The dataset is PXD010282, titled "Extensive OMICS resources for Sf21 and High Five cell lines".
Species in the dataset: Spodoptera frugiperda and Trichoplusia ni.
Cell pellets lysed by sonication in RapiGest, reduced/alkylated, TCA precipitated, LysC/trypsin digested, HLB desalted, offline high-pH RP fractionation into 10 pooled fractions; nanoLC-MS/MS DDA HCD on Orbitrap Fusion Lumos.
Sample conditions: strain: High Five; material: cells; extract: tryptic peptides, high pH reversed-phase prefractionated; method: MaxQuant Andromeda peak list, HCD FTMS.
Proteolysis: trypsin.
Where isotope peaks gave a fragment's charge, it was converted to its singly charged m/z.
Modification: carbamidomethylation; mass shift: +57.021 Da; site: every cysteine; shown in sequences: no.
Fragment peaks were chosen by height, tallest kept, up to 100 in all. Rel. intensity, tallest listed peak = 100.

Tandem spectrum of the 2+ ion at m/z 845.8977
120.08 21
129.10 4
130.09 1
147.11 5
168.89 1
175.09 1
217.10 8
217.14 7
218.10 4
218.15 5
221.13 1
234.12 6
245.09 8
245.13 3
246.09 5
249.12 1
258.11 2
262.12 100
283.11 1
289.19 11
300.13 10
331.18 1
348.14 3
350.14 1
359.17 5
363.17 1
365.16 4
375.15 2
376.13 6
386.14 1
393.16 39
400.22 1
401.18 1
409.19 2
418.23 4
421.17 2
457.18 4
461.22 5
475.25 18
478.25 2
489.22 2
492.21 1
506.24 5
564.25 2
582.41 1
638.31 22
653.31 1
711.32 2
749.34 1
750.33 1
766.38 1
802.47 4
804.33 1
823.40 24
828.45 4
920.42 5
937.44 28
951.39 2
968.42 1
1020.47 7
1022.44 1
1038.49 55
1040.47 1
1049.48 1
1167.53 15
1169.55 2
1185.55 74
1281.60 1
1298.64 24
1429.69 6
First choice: FNMLFTNGQYGEAAK
P(correct): 99%
Modified residues: none
Elemental formula: C76H111N19O23S
Mass error: -0.7 ppm
Bond coverage: 13 of 14
Neutral mass: 1689.781 Da
Order taken from the database: F1-N2
Peak labels:
- imm. F, 120.08
- y_1-H2O, 129.10
- y_1-NH3, 130.09
- y_1, 147.11
- int. ML-CO, 217.14
- int. NM-CO, 218.10
- y_2, 218.15
- int. FT-CO, 221.13
- a_2, 234.12
- b_2-NH3, 245.09
- int. ML, 245.13
- int. NM, 246.09
- int. FT, 249.12
- int. GEA, 258.11
- b_2, 262.12
- y_3, 289.19
- int. NGQ, 300.13
- int. YGE, 350.14
- int. NML, 359.17
- int. FTN, 363.17
- a_3, 365.16
- b_3-NH3, 376.13
- b_3, 393.16
- y_4-H2O, 400.22
- int. TNGQ, 401.18
- y_4, 418.23
- int. YGEA, 421.17
- y_5, 475.25
- a_4, 478.25
- b_4-NH3, 489.22
- b_4, 506.24
- y_6, 638.31
- b_5, 653.31
- y_7-NH3, 749.34
- y_7, 766.38
- y_8, 823.40
- y_9-NH3, 920.42
- y_9, 937.44
- y_10-H2O, 1020.47
- y_10, 1038.49
- y_11, 1185.55
- y_12-NH3, 1281.60
- y_12, 1298.64
- y_13, 1429.69